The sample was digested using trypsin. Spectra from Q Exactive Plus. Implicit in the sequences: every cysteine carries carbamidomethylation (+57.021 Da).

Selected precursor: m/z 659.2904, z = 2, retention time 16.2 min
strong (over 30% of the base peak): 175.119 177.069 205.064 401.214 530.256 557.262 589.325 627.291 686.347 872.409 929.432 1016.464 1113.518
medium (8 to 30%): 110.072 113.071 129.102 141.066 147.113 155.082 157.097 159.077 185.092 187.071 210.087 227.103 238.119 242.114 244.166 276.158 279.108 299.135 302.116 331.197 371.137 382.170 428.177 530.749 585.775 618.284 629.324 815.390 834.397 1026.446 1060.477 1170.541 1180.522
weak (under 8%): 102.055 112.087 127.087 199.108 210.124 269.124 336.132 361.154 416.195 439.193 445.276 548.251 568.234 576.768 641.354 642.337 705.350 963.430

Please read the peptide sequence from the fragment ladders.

The neutral mass calculated from the precursor m/z 659.2904 and charge 2+ is 1316.566 Da.

y series (read from the C-terminus; start 19.018, water plus a proton):
y1 175.119: +156.101 = R
y3 401.214: +226.095 = possibly E + P
y4 530.256: +129.042 = E
y5 629.324: +99.068 = V
y6 686.347: +57.023 = G
y7 815.390: +129.043 = E
y8 872.409: +57.019 = G
y9 929.432: +57.023 = G
y10 1016.464: +87.032 = S
y11 1113.518: +97.054 = P
y12 1170.541: +57.023 = G
MH+ minus the last y ion: 147.03 = M(+15.99)

We read the b series from the N-terminus, starting from a proton (1.007):
b2 205.064: +204.057 = possibly G + M(+15.99)
b3 302.116: +97.052 = P

The steps fix M(ox)GPSGGEGVE<gap 226.095>R, where a mass stands for residues that they leave open.

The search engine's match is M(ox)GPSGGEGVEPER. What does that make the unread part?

Gap 226.095 -> PE (226.095)
The peptide's calculated mass is 1316.567 Da.

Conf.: 99%
Assigned peaks: 102.055 immonium E; 112.087 immonium R-NH3; 127.087 int. GP-CO; 129.102 int. GV-CO; 141.066 b2-CH4SO; 155.082 int. GP; 157.097 int. GV; 159.077 int. GE-CO; 175.119 y1; 177.069 a2; 185.092 int. PS; 187.071 int. GE; 199.108 int. EP-CO; 205.064 b2; 227.103 int. EP; 238.119 b3-CH4SO; 242.114 int. GPS; 299.135 int. GPSG; 302.116 b3; 371.137 b4-H2O; 382.170 b5-CH4SO; 401.214 y3; 428.177 int. PSGGE; 439.193 b6-CH4SO; 530.256 y4; 557.262 y11^2+; 568.234 b7-CH4SO; 576.768 y12-H2O^2+; 585.775 y12^2+; 627.291 precursor-CH4SO^2+; 629.324 y5; 686.347 y6; 815.390 y7; 872.409 y8; 929.432 y9; 1016.464 y10; 1113.518 y11; 1170.541 y12